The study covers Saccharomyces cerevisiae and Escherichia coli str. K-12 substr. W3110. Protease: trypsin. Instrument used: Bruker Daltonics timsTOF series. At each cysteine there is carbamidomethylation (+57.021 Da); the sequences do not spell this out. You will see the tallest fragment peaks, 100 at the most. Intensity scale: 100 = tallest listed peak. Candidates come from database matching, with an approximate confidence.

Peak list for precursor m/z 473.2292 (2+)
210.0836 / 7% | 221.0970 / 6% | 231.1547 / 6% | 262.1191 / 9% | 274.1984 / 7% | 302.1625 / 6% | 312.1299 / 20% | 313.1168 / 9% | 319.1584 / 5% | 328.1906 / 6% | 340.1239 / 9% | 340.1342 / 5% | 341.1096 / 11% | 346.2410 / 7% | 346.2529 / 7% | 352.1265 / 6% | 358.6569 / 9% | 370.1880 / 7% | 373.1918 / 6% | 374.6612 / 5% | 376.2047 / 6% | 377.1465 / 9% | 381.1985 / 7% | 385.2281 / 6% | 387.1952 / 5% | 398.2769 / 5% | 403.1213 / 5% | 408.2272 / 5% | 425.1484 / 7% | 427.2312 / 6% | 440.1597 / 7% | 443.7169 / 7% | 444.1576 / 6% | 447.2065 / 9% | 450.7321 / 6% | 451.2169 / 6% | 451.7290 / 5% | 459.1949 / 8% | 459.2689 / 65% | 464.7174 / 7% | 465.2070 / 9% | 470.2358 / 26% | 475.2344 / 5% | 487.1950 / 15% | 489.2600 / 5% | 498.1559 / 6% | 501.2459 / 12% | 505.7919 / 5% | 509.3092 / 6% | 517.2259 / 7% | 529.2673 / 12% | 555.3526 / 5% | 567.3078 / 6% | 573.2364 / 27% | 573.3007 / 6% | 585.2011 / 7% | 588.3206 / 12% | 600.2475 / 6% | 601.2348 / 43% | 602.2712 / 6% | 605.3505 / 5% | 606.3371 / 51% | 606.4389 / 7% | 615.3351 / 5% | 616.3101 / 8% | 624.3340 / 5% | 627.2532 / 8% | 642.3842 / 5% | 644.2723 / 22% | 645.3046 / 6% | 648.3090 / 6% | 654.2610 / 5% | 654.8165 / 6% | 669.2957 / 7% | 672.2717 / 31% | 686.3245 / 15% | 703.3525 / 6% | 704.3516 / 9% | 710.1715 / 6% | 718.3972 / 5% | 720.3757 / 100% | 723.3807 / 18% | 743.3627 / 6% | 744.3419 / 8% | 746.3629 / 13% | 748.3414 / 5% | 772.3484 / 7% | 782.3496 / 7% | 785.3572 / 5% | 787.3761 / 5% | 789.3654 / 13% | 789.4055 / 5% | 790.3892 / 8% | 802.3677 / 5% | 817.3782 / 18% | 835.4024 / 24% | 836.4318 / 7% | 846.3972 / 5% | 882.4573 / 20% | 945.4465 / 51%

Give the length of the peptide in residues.
It contains 8 residues.

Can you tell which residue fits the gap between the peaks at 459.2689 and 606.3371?
Observed difference: 147.0682. Matching residue: phenylalanine (F). Residue mass: 147.0684.

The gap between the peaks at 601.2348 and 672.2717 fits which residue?
Gap: 71.0369 | Match: alanine (A) | Residue mass: 71.0371

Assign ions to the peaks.
* 459.27 = y4
* 606.34 = y5
* 720.38 = y6
* 340.12 = b3
* 487.20 = b4
* 601.23 = b5
* 672.27 = b6
* 703.35 = y6-NH3
* 654.26 = b6-H2O
* 312.13 = a3
* 459.19 = a4
* 573.24 = a5
* 644.27 = a6
* 464.72 = precursor-NH3++
* 945.45 = precursor

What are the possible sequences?
  (pyro)-QNNFNAVR (confidence 0.99)

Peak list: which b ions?
b3, b4, b5 and b6.

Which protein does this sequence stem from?
Beta-galactosidase (lacZ, Q8X685, Escherichia coli), residues 382 to 389.